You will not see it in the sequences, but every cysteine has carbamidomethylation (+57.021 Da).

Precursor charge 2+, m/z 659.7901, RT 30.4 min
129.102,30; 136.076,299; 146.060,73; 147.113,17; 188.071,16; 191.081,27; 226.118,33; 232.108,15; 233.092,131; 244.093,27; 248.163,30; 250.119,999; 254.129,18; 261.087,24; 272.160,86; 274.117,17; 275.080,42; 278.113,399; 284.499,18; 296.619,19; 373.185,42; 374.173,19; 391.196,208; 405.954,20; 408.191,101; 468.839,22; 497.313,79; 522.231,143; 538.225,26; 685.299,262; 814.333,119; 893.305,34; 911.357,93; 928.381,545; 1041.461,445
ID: NYINEYNCTK [very high]
Modifications: only the fixed ones; Elemental formula: C56H83N15O20S; Share of listed intensity explained: 86%; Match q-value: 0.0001; From protein: Uncharacterized protein (PF3D7_0822900, Q8IB63); Location: 734-743; Neutral mass: 1317.566 Da
Assignments: a2 = 250.119; y7 = 928.381; y8 = 1041.461; b2 = 278.113; imm(Y) = 136.076; y5 = 685.299; b3 = 391.196; y4 = 522.231; y6 = 814.333; y3 = 408.191; y7-NH3 = 911.357; internal-NC = 275.080; b3-H2O = 373.185; y2 = 248.163; y1-H2O = 129.102; internal-NE = 244.093; b2-NH3 = 261.087; b3-NH3 = 374.173; y1 = 147.113

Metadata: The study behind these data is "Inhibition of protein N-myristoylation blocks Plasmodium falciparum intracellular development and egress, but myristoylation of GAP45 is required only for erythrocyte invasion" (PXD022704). The sample originates from Plasmodium falciparum 3D7. Recorded for this sample: strain: 3D7; material: schizont-stage parasites (saponin-lysed infected erythrocytes); treatment: vehicle (DMSO); time: 11 hours labelling, 34 to 45 hours post-invasion; medium: RPMI 1640 with Albumax II; extract: YnMyr-labelled proteins, neutravidin enriched. The protease used was trypsin. The mass spectrometer was Q Exactive.